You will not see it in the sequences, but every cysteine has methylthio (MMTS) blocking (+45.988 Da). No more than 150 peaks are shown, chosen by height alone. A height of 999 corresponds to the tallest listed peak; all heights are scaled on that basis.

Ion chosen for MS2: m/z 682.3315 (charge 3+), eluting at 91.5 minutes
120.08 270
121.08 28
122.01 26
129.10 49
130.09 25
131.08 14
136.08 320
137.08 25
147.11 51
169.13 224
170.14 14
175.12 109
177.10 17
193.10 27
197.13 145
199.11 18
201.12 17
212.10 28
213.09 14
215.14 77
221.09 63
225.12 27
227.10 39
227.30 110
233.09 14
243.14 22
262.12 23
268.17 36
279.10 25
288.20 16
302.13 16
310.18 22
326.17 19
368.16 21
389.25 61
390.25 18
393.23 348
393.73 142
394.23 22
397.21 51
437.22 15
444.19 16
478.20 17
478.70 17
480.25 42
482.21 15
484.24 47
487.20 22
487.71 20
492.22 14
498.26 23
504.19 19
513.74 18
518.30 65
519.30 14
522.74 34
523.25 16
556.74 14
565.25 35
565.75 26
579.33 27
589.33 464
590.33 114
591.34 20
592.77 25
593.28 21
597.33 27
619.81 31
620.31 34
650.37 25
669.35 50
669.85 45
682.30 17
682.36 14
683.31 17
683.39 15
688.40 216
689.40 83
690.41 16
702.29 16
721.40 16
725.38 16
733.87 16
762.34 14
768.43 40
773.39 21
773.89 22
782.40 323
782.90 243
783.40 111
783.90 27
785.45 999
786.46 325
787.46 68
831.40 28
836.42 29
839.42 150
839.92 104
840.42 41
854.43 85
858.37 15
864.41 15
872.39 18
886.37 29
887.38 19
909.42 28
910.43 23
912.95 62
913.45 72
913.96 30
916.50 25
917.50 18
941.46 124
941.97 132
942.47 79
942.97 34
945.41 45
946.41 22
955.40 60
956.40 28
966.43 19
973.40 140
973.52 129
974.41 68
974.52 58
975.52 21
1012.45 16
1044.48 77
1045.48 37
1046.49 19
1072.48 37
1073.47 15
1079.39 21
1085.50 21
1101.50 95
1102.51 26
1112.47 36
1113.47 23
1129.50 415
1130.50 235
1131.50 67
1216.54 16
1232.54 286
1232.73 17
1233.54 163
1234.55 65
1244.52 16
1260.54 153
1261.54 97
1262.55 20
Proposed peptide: none found
Precursor neutral mass: 2043.973 Da

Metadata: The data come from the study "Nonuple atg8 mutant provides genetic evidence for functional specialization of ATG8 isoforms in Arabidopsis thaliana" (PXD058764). The sample under study is from Arabidopsis thaliana. The sample: strain: Col-0; material: seedlings, 7-day-old; extract: streptavidin pull-down of biotinylated proteins, on-bead trypsin digest. Digestion was done with trypsin. For these measurements the instrument was Orbitrap Exploris 480 and fragmentation was done by HCD.